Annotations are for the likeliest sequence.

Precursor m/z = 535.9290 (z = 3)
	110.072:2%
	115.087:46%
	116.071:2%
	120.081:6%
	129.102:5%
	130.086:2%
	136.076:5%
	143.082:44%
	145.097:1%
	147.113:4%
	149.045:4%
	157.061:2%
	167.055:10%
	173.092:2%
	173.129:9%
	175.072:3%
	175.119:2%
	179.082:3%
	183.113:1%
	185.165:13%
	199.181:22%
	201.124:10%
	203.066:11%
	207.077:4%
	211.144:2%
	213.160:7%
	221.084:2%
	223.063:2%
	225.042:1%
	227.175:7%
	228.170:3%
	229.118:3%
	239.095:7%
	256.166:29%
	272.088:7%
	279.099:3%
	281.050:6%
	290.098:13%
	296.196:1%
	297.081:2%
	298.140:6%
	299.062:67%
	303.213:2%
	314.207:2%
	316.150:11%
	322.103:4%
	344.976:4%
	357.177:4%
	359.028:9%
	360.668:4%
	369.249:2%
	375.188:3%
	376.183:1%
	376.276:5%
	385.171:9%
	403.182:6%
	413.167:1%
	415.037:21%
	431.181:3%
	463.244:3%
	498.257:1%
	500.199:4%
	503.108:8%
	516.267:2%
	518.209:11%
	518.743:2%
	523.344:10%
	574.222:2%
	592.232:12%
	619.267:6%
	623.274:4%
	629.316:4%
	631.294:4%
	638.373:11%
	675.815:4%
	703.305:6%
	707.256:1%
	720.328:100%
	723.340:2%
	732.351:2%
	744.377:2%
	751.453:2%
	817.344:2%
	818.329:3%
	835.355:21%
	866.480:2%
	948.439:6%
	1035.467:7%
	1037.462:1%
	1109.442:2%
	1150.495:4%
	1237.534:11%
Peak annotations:
147.113  y1
303.213  y2
463.244  y3
623.274  y4
720.328  y5
360.668  y5^2+
835.355  y6
948.439  y7
1035.467  y8
1150.495  y9
1237.534  y10
619.267  y10^2+
675.815  y11^2+
732.351  y12^2+
143.082  b1
256.166  b2
369.249  b3
129.102  y1-H2O
130.086  y1-NH3
703.305  y5-NH3
817.344  y6-H2O
818.329  y6-NH3
723.340  y12-H2O^2+
115.087  a1
228.170  a2
173.129  int IS-CO
175.072  int SD-CO
183.113  int IS-H2O
199.181  int LI-CO
201.124  int IS
203.066  int SD
227.175  int LI
229.118  int LD
272.088  int SDS-H2O
290.098  int SDS
296.196  int LIS-H2O
298.140  int ISD-H2O
314.207  int LIS
316.150  int ISD
403.182  int ISDS
574.222  int PC[+57.0215]C[+57.0215]R
Best match: [+43.0058]-VLISDSLDPC[+57.0215]C[+57.0215]RK [99%]
Modified residues: carbamylation on the N-terminus, carbamidomethylation on C10 and carbamidomethylation on C11; Precursor error: +0.1 ppm; Source protein: D-3-phosphoglycerate dehydrogenase (PHGDH, O43175); Taxon: Homo sapiens; Precursor neutral mass: 1604.765 Da; Order not shown by the fragments: none

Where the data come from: The material is from Homo sapiens. Recorded for this sample: strain: HEK293T; material: cells; method: Q Exactive, data-dependent MS/MS. The digest was prepared with trypsin. Method used for fragmentation: HCD.